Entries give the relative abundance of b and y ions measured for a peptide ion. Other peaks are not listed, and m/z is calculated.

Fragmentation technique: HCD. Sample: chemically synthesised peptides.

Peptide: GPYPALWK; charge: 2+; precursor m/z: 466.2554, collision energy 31
147.1128 [6.0] y1+
155.0815 [71.0] b2+
307.6867 [10.0] y5++
318.1448 [9.0] b3+
333.1921 [26.0] y2+
389.2183 [2.0] y6++
437.7447 [4.0] y7++
446.2762 [11.0] y3+
517.3133 [8.0] y4+
614.3661 [100.0] y5+
777.4294 [36.0] y6+

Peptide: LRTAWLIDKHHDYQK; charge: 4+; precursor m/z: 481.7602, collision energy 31
147.1128 [21.0] y1+
186.1237 [5.0] b3++
270.1924 [4.0] b2+
275.1714 [4.0] y2+
314.6819 [22.0] b5++
319.1630 [2.0] y7+++
345.6639 [11.0] y5++
371.2401 [8.0] b3+
395.2000 [12.0] y9+++
414.1934 [13.0] y6++
432.8947 [8.0] y10+++
438.2347 [17.0] y3+
442.2773 [59.0] b4+
478.2408 [27.0] y7++
494.9211 [1.0] y11+++
496.2686 [4.0] b12+++
535.7543 [61.0] y8++
550.6231 [1.0] b13+++
553.2617 [12.0] y4+
592.2964 [100.0] y9++
593.3093 [23.0] b14+++
604.3164 [3.0] y14+++
617.8564 [3.0] b10++
628.3566 [92.0] b5+
648.8384 [38.0] y10++
690.3206 [16.0] y5+
741.4406 [35.0] b6+
741.8781 [3.0] y11++
827.3795 [15.0] y6+
955.4744 [2.0] y7+
969.5516 [2.0] b8+
1070.5013 [3.0] y8+

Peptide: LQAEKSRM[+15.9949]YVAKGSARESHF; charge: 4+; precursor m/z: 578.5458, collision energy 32
166.0863 [16.2] y1+
242.1499 [23.8] b2+
303.1452 [2.5] y2+
313.1870 [3.8] b3+
390.1772 [1.2] y3+
407.2325 [1.2] b7++
442.2296 [1.2] b4+
445.7094 [2.5] y8++
480.7502 [1.2] b8++
509.7569 [3.8] y9++
545.2755 [5.0] y10++
552.2755 [2.5] y14+++
562.2819 [1.2] b9++
581.2861 [3.8] y15+++
594.8096 [2.5] y11++
623.9844 [7.5] y16+++
641.3353 [1.2] b17+++
666.9987 [13.7] y17+++
670.3459 [10.0] b18+++
676.3413 [2.5] y12++
690.6777 [100.0] y18+++
716.0322 [11.2] b19+++
733.3639 [23.8] y19+++
746.3580 [2.5] y6+
833.3900 [2.5] y7+
871.4256 [1.2] y15++
890.4115 [11.2] y8+
935.4730 [1.2] y16++
1018.5065 [1.2] y9+
1089.5436 [2.5] y10+

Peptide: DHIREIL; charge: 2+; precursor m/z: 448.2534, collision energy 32
132.1019 [18.0] y1+
245.1860 [3.0] y2+
253.0931 [79.0] b2+
261.6428 [9.0] b4++
326.1641 [61.0] b5++
366.1772 [6.0] b3+
382.7061 [18.0] b6++
390.7400 [42.0] y6++
522.2783 [6.0] b4+
530.3297 [44.0] y4+
643.4138 [100.0] y5+
651.3209 [37.0] b5+
764.4050 [11.0] b6+
780.4727 [2.0] y6+

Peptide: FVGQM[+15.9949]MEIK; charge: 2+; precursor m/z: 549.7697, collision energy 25
147.1128 [6.0] y1+
247.1441 [36.0] b2+
260.1969 [7.0] y2+
304.1656 [3.0] b3+
389.2395 [2.0] y3+
426.7013 [7.0] y7++
432.2242 [1.0] b4+
476.2355 [14.0] y8++
520.2800 [3.0] y4+
667.3154 [6.0] y5+
795.3739 [3.0] y6+
839.3427 [2.0] b7+
852.3954 [100.0] y7+
951.4638 [5.0] y8+

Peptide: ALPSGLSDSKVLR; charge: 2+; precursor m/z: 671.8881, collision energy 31
175.1190 [2.0] y1+
185.1284 [3.0] b2+
487.7851 [5.0] y9++
531.3011 [8.0] y10++
579.8275 [100.0] y11++
602.3984 [5.0] y5+
636.3695 [3.0] y12++
717.4254 [3.0] y6+
804.4574 [10.0] y7+
917.5414 [2.0] y8+
974.5629 [7.0] y9+
1061.5950 [8.0] y10+
1158.6477 [11.0] y11+

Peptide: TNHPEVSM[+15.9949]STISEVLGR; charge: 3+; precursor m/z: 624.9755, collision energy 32
175.1190 [10.0] y1+
232.1404 [9.0] y2+
345.2245 [11.0] y3+
353.1568 [13.0] b3+
444.2929 [21.0] y4+
456.6976 [8.0] b8++
550.7375 [2.0] b10++
573.3355 [23.0] y5+
579.2521 [3.0] b5+
660.3675 [100.0] y6+
678.3206 [13.0] b6+
765.3526 [8.0] b7+
773.4516 [36.0] y7+
874.4993 [6.0] y8+
912.3880 [9.0] b8+
961.5313 [8.0] y9+
999.4200 [3.0] b9+
1100.4677 [6.0] b10+

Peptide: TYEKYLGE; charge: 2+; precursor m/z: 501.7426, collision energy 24
148.0604 [11.0] y1+
205.0819 [22.0] y2+
265.1183 [48.0] b2+
318.1660 [6.0] y3+
394.1609 [6.0] b3+
451.2187 [13.0] y7++
481.2293 [3.0] y4+
609.3243 [15.0] y5+
738.3668 [100.0] y6+
798.4033 [14.0] b6+
855.4247 [6.0] b7+
901.4302 [11.0] y7+

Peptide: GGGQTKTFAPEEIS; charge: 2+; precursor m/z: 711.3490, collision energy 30
106.0499 [8.0] y1+
172.0717 [2.0] b3+
219.1339 [33.0] y2+
300.1302 [6.0] b4+
348.1765 [3.0] y3+
401.1779 [5.0] b5+
424.7167 [2.0] b9++
473.2431 [8.0] b10++
511.2637 [3.0] y9++
529.2729 [8.0] b6+
537.7643 [15.0] b11++
574.2719 [28.0] y5+
602.2856 [16.0] b12++
630.3206 [8.0] b7+
645.3090 [7.0] y6+
777.3890 [13.0] b8+
848.4261 [100.0] b9+
1074.5215 [20.0] b11+
1203.5641 [60.0] b12+

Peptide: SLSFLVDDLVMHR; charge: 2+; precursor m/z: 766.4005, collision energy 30
175.1190 [16.0] y1+
201.1234 [34.0] b2+
288.1554 [29.0] b3+
312.1779 [16.0] y2+
435.2238 [13.0] b4+
443.2184 [35.0] y3+
492.7502 [7.0] y8++
542.2867 [17.0] y4+
548.3079 [12.0] b5+
549.2922 [16.0] y9++
622.8264 [16.0] y10++
647.3763 [3.0] b6+
655.3708 [26.0] y5+
666.3425 [28.0] y11++
722.8845 [2.0] y12++
762.4033 [2.0] b7+
770.3978 [27.0] y6+
877.4302 [2.0] b8+
885.4247 [91.0] y7+
984.4931 [100.0] y8+
990.5142 [1.0] b9+
1097.5771 [45.0] y9+
1244.6456 [15.0] y10+
1331.6776 [25.0] y11+

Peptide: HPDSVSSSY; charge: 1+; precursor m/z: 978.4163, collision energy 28
235.1190 [100.0] b2+
269.1132 [3.0] y2+
350.1459 [14.0] b3+
437.1779 [11.0] b4+
443.1772 [8.0] y4+
536.2463 [28.0] b5+
542.2457 [4.0] y5+
623.2784 [17.0] b6+
629.2777 [4.0] y6+
710.3104 [13.0] b7+
744.3046 [9.0] y7+
797.3424 [23.0] b8+
841.3574 [91.0] y8+